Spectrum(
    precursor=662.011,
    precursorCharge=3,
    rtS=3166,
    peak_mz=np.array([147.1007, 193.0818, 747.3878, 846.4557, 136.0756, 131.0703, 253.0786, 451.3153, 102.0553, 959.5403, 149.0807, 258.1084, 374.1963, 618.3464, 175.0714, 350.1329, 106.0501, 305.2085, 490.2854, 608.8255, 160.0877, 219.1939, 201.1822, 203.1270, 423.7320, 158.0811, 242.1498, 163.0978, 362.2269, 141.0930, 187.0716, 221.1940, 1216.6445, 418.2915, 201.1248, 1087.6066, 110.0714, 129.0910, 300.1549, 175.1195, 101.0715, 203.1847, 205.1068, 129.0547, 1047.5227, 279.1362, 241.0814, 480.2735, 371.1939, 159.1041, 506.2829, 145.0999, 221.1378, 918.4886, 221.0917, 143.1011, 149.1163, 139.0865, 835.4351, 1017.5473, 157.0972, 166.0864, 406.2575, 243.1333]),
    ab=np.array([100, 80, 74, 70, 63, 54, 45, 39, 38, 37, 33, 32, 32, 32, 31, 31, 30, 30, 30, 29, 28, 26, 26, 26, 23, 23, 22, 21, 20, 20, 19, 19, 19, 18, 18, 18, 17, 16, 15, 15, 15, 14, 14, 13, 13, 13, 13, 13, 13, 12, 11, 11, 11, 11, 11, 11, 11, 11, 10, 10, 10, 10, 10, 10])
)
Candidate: [+304.2054]-GQQEVLQEYGELISS [99%]
Molecular formula: C79[13C]7H138N21[15N]O31; Monoisotopic mass: 1983.0104 Da; Explained intensity: 40%; Bonds covered: 10 of 14; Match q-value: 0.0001; Organism: Penaeus vannamei; Precursor neutral mass: 1983.011 Da; Order not fixed by the main ion series: Y9-I13
Annotation:
* 101.0715 = Imm-Q
* 102.0553 = Imm-E
* 106.0501 = y1
* 136.0756 = Imm-Y
* 175.0714 = y2-H2O
* 193.0818 = y2
* 300.1549 = internal-GEL
* 305.2085 = whole tag
* 350.1329 = internal-EYG
* 362.2269 = b1
* 490.2854 = b2
* 618.3464 = b3
* 747.3878 = b4
* 846.4557 = b5
* 959.5403 = b6
* 1087.6066 = b7
* 1216.6445 = b8

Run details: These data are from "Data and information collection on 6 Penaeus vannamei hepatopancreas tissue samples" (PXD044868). Material from Penaeus vannamei was analysed. Sample conditions: material: hepatopancreas; treatment: white spot syndrome virus infection; time: 12 h post infection. Digestion of the proteins employed trypsin. What were the spectra measured on? Q Exactive HF.